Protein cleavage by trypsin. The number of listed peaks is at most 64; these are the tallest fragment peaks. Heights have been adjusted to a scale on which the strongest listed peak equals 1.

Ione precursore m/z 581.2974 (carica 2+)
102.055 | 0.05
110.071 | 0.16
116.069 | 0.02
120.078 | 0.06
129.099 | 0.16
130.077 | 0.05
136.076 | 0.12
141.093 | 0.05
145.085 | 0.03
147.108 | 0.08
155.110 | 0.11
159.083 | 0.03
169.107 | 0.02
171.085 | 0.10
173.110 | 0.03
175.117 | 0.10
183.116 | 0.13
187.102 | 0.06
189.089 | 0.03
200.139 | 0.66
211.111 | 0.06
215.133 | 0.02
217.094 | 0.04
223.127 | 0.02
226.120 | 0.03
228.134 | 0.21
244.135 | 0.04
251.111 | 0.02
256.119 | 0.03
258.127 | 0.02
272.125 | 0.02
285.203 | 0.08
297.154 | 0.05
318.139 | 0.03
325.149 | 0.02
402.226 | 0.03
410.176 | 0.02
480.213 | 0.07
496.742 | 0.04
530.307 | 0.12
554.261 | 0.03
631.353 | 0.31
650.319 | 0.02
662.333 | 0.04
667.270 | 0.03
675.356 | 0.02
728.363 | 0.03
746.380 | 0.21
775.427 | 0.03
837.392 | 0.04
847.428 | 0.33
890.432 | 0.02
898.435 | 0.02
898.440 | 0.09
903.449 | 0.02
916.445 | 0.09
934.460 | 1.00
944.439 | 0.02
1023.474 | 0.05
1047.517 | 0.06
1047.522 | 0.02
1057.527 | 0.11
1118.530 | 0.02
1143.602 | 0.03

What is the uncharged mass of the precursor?
Result 1160.580 Da; calc: (m/z − 1.00728) × 2.

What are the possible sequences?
{"NLSTDTGANLR": "99%"}

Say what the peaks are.
y1+ at 175.117, y5+ at 530.307, y6+ at 631.353, y7+ at 746.380, y8+ at 847.428, y9+ at 934.460, b2+ at 228.134, y7-H2O+ at 728.363, y9-H2O+ at 916.445, b2-NH3+ at 211.111, b3-H2O+ at 297.154, a2+ at 200.139, internal ST at 189.089

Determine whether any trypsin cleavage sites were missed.
None were missed.

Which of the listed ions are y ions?
y1, y5, y6, y7, y8 and y9.

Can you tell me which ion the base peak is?
Assignment for m/z 934.460: y9+, i.e. the last 9 residues (STDTGANLR), charge 1+.

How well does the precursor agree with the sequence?
From the calculated m/z, 581.2966, an error of +1.4 ppm follows.